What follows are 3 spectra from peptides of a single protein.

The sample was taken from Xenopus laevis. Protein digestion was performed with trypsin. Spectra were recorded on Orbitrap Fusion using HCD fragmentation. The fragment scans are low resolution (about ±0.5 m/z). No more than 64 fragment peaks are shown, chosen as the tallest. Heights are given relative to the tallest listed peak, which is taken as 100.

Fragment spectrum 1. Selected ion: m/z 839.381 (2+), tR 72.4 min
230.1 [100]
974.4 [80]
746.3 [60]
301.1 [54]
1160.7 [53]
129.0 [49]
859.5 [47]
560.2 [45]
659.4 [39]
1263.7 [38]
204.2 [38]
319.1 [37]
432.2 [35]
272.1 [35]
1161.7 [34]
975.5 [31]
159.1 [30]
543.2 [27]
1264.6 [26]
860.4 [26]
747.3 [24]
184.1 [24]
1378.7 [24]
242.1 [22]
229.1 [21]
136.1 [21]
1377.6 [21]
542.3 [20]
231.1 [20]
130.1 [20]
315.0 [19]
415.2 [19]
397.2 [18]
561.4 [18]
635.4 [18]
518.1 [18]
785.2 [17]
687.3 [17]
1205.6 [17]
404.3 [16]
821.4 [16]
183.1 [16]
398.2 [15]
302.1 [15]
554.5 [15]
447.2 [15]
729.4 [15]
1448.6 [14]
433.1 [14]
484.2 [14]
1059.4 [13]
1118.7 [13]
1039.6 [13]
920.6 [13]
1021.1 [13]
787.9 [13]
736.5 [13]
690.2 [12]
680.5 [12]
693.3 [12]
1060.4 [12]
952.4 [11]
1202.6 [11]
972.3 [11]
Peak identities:
| m/z | ion |
|---|---|
| 204.2 | y2 +GK |
| 319.1 | y3 +D |
| 432.2 | y4 +L |
| 560.2 | y5 +Q |
| 659.4 | y6 +V |
| 746.3 | y7 +S |
| 859.5 | y8 +L |
| 974.4 | y9 +D |
| 1160.7 | y10 +W |
| 1263.7 | y11 +C |
| 1377.6 | y12 +N |
| 1448.6 | y13 +A |
| 230.1 | b2 +ND |
| 301.1 | b3 +A |
| 518.1 | b5 +NC |
| 129.0 | y1-H2O |
| 542.3 | y5-H2O |
| 543.2 | y5-NH3 |
| 729.4 | y7-NH3 |
| 397.2 | b4-H2O |
| 687.3 | b6-NH3 |
| 415.2 | b4 or y4-NH3 |
| 159.1 | immonium W |
| 433.1 | y4 M+1 |
| 561.4 | y5 M+1 |
| 747.3 | y7 M+1 |
| 860.4 | y8 M+1 |
| 975.5 | y9 M+1 |
| 1161.7 | y10 M+1 |
| 1264.6 | y11 M+1 |
Potential peptides: {"NDANCWDLSVQLDGK": 0.99}

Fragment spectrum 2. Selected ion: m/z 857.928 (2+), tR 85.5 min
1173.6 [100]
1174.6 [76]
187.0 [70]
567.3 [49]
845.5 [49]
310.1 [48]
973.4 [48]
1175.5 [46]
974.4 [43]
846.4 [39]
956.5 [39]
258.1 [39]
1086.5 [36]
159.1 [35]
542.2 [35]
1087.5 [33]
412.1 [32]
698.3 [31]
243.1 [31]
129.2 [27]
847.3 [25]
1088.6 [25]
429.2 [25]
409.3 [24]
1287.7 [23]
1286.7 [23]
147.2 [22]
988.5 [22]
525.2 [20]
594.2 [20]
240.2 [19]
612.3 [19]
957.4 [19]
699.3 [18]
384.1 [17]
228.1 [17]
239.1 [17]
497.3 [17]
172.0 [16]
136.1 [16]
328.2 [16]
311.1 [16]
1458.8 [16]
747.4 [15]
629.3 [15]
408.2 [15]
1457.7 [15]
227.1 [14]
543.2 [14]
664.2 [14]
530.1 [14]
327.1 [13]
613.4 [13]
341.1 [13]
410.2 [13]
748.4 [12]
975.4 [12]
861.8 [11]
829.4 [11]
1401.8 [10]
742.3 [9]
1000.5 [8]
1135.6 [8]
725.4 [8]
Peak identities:
| m/z | ion |
|---|---|
| 147.2 | y1 +K |
| 310.1 | y2 +Y |
| 409.3 | y3 +V |
| 567.3 | y5 +GT |
| 698.3 | y6 +M |
| 845.5 | y7 +F |
| 973.4 | y8 +Q |
| 1086.5 | y9 +I |
| 1173.6 | y10 +S |
| 1286.7 | y11 +L |
| 1457.7 | y13 +GN |
| 187.0 | b2 +DA |
| 258.1 | b3 +A |
| 429.2 | b5 +GN |
| 542.2 | b6 +L |
| 629.3 | b7 +S |
| 742.3 | b8 +I |
| 240.2 | b3-H2O |
| 412.1 | b5-NH3 |
| 525.2 | b6-NH3 |
| 612.3 | b7-NH3 |
| 1000.5 | b10-NH3 |
| 159.1 | a2 |
| 136.1 | immonium Y |
| 543.2 | b6 M+1 |
| 699.3 | y6 M+1 |
| 1174.6 | y10 M+1 |
| 1287.7 | y11 M+1 |
| 1458.8 | y13 M+1 |
Potential peptides: {"DAAGNLSIQFMGTVYK": 0.99}

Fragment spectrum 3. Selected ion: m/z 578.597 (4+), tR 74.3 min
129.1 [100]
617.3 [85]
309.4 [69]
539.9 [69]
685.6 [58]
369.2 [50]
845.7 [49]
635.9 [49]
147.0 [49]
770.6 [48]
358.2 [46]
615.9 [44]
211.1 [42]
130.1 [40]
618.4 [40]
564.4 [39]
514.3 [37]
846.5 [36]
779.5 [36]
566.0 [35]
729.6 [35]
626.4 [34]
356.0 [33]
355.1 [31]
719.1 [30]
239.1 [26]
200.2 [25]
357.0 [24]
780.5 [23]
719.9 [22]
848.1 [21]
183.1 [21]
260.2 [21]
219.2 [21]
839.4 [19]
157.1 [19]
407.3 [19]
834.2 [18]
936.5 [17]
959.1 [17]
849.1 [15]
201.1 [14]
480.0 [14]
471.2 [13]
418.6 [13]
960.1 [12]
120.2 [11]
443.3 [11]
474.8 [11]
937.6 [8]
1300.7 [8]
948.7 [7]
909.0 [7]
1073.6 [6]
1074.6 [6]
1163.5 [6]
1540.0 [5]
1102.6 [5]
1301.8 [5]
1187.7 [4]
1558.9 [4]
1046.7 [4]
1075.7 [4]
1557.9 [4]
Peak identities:
| m/z | ion |
|---|---|
| 147.0 | y1 +K |
| 260.2 | y2 +I |
| 407.3 | y3 +F |
| 617.3 | y5 +PL |
| 309.4 | y5 2+ |
| 845.7 | y14 2+ |
| 959.1 | y16 2+ +NI |
| 685.6 | y17 3+ +H |
| 157.1 | b2 +GV |
| 615.9 | b11 2+ |
| 1557.9 | b14 +IIT |
| 779.5 | b14 2+ |
| 848.1 | b15 2+ +H |
| 566.0 | b15 3+ |
| 635.9 | b17 3+ +PL |
| 1540.0 | b14-H2O |
| 770.6 | b14-H2O 2+ |
| 129.1 | a2 or y1-H2O |
| 719.1 | b7 or y18 3+ |
| 839.4 | b15-NH3 2+ or b15-H2O 2+ |
| 120.2 | immonium F |
| 618.4 | y5 M+1 |
| 1558.9 | b14 M+1 |
Potential peptides: {"GVTHNIPLLREIITHPLFIK": 0.99}

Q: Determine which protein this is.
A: Propionyl-CoA carboxylase alpha chain, mitochondrial (pcca.L, A0A1L8HH71).

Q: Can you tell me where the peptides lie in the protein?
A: GVTHNIPLLREIITHPLFIK (473-492), NDANCWDLSVQLDGK (550-564), DAAGNLSIQFMGTVYK (616-631).

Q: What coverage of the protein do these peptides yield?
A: Covered residues: 51/724 (7%).